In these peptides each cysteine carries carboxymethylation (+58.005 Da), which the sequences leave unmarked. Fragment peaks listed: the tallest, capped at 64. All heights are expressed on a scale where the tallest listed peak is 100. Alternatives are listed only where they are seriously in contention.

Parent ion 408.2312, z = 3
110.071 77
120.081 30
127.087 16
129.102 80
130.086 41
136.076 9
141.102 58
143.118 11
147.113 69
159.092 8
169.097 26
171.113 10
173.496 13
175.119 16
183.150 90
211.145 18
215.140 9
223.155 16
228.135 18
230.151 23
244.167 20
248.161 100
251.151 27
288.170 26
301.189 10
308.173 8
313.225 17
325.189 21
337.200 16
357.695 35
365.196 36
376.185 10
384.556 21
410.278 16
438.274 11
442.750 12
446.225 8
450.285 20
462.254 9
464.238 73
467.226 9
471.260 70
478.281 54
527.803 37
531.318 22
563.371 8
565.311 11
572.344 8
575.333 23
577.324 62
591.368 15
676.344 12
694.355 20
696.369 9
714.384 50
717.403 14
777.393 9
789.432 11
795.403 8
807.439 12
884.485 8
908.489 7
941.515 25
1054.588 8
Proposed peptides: {"APLGGIHISETK": 0.99}
Mods: none; Precursor error: +0.0 ppm; Matched intensity: 73%; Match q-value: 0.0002; Protein match: Disco-interacting protein 2 homolog A (DIP2A, Q14689); Position in protein: 903-914; Species: Homo sapiens
Ions assigned: {"110.071": "Imm-H", "129.102": "y1-18", "130.086": "y1-17", "141.102": "a2", "143.118": "LG-28 internal", "147.113": "y1", "169.097": "b2", "171.113": "LG internal", "183.150": "PL-28 internal", "211.145": "PL internal", "223.155": "IH-28 internal", "228.135": "LGG internal", "230.151": "y2-18", "248.161": "y2", "251.151": "IH internal", "308.173": "GIH internal", "325.189": "PLGG internal", "357.695": "y6(2+)", "365.196": "GGIH internal", "384.556": "y11(3+)", "438.274": "PLGGI internal", "442.750": "y8(2+)", "446.225": "y4-18", "462.254": "y9-18(2+)", "464.238": "y4", "467.226": "HISE internal", "471.260": "y9(2+)", "527.803": "y10(2+)", "575.333": "PLGGIH internal", "577.324": "y5", "696.369": "y6-18", "714.384": "y6", "884.485": "y8", "941.515": "y9", "1054.588": "y10"}

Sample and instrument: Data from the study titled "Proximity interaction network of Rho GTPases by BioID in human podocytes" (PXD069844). Sampled organism(s): Homo sapiens. Sample conditions: material: immortalized podocytes, streptavidin pulldown; treatment: BioID bait Rac1; genotype: wild type. Protease for the digest: trypsin. Measurements were performed with Orbitrap Fusion as the instrument.